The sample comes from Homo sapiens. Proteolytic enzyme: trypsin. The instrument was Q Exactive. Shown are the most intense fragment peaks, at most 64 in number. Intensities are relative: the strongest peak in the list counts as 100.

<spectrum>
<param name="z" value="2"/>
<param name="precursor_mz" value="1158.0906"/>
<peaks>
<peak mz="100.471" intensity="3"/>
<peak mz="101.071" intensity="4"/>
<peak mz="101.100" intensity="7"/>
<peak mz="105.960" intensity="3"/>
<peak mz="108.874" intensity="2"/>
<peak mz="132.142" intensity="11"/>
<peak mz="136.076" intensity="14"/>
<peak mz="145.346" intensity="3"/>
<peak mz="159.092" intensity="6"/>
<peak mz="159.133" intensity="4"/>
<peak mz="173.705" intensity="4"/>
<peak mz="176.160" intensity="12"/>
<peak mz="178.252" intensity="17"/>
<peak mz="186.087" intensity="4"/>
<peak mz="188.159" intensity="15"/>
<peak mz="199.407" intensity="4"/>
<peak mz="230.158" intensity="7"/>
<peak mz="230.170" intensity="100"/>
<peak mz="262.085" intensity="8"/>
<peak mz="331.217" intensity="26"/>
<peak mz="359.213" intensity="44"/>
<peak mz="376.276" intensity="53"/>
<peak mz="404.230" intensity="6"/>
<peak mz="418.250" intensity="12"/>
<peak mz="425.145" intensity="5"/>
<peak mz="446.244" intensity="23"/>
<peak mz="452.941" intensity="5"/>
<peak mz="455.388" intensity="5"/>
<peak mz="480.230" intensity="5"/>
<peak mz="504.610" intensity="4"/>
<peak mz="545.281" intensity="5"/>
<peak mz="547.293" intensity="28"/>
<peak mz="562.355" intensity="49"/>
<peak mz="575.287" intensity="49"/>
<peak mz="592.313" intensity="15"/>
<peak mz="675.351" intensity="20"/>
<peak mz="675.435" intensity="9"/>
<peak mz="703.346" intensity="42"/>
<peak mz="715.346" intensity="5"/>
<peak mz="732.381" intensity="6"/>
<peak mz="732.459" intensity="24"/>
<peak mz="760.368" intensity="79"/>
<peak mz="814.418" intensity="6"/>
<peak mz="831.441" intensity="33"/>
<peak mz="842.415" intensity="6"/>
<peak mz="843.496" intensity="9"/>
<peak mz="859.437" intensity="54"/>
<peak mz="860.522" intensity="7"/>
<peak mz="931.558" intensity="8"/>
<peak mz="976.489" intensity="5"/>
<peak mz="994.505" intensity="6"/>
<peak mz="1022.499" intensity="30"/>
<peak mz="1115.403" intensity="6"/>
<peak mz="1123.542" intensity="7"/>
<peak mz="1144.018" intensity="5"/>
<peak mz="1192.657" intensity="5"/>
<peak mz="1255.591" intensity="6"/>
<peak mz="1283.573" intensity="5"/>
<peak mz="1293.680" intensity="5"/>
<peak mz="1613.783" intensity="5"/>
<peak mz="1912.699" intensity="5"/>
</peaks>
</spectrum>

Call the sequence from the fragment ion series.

The uncharged mass of the precursor at m/z 1158.0906 (2+) is 2314.167 Da.

The y-ion series, read from the C-terminus, with a start of 19.018 (water plus a proton):
y1 376.276: +357.258 = K(+229.16)
y2 562.355: +186.079 = W
y3 675.435: +113.080 = L/I
y4 732.459: +57.024 = G
y5 860.522: +128.063 = Q
y6 931.558: +71.036 = A
y 1293.680: +362.122 = a gap (residues unknown)
Whole peptide (MH+) minus the last y ion: 1021.49 = a gap (residues unknown)

From the N-terminus, the b series, with one proton (1.007) as its origin:
b1 359.213: +358.206 = E with the terminal +229.16
b2 446.244: +87.031 = S
b3 575.287: +129.043 = E
b4 703.346: +128.059 = Q
b5 760.368: +57.022 = G
b6 859.437: +99.069 = V
b7 1022.499: +163.062 = Y
b8 1123.542: +101.043 = T
b9 1283.573: +160.031 = C(+57.02)

Given the precursor mass, the b ion at 1283.573 and the y ion at 931.558 break bonds that are 101.05 apart: T

The matching sequence is (+229.16)-ESEQGVYTC(+57.02)TAQGIWK(+229.16), which has a calculated mass of 2314.167 Da. The mass differences alone cannot distinguish L from I.

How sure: near certain, 99%
Fragment assignments: 101.071 = Imm-Q; 136.076 = Imm-Y; 159.092 = Imm-W; 186.087 = int. QG; 230.170 = whole tag; 262.085 = int. TC(+57.02); 331.217 = a(1); 359.213 = b(1); 376.276 = y(1); 418.250 = a(2); 446.244 = b(2); 547.293 = a(3); 562.355 = y(2); 575.287 = b(3); 675.351 = a(4); 675.435 = y(3); 703.346 = b(4); 732.459 = y(4); 760.368 = b(5); 831.441 = a(6); 842.415 = b(6)-NH3; 843.496 = y(5)-NH3; 859.437 = b(6); 860.522 = y(5); 931.558 = y(6); 994.505 = a(7); 1022.499 = b(7); 1123.542 = b(8); 1283.573 = b(9); 1293.680 = y(9)